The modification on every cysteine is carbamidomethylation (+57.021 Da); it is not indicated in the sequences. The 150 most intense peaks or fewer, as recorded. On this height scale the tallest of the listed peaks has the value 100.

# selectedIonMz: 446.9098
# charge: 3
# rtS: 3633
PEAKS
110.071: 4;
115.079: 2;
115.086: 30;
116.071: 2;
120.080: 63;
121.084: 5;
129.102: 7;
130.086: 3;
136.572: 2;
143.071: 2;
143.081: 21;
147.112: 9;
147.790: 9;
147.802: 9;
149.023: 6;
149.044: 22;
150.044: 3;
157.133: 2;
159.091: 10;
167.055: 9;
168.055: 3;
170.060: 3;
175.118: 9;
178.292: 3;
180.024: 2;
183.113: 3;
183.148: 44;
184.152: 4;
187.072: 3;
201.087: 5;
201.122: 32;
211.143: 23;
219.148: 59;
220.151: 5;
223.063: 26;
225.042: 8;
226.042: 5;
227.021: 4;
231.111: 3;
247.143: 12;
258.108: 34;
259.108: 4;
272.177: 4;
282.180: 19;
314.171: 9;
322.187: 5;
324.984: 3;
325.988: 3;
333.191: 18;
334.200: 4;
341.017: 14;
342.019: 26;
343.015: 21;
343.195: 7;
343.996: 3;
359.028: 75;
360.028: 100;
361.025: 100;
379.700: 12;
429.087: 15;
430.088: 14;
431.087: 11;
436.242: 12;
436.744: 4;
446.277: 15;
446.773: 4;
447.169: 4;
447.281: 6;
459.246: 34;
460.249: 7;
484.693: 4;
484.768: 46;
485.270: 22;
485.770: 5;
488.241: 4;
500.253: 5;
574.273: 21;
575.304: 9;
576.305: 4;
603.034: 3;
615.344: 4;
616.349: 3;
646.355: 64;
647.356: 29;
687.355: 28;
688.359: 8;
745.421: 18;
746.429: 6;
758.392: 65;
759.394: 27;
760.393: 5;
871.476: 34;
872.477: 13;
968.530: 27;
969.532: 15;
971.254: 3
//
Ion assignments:
| m/z | ion |
|---|---|
| 758.392 | y6 |
| 120.080 | imm(F) |
| 484.768 | y8++ |
| 258.108 | b3 |
| 459.246 | y3 |
| 871.476 | y7 |
| 115.086 | a2 |
| 687.355 | y5 |
| 759.394 | y6 isotope |
| 968.530 | y8 |
| 485.270 | y8++ isotope |
| 143.081 | b2 |
| 574.273 | y4 |
| 282.180 | internal-PLA |
| 969.532 | y8 isotope |
| 872.477 | y7 isotope |
| 436.242 | y7++ |
| 379.700 | y6++ |
| 175.118 | y1 |
| 688.359 | y5 isotope |
| 460.249 | y3 isotope |
| 760.393 | y6 2nd isotope |
| 121.084 | imm(F) isotope |
| 485.770 | y8++ 2nd isotope |
| 322.187 | y2 |
| 436.744 | y7++ isotope |
| 110.071 | imm(H) |
| 259.108 | b3 isotope |
Peptide: AADIPLAIDHFR, 0.99
Molecular formula: C61H95N17O17; Theoretical neutral mass: 1337.7092 Da; Mass error: -1.2 ppm; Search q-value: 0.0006; Cleavage: one end was not made by the enzyme

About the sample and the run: Protein cleavage by trypsin. The peptide ions were fragmented by HCD; the mass spectrometer was LTQ Orbitrap.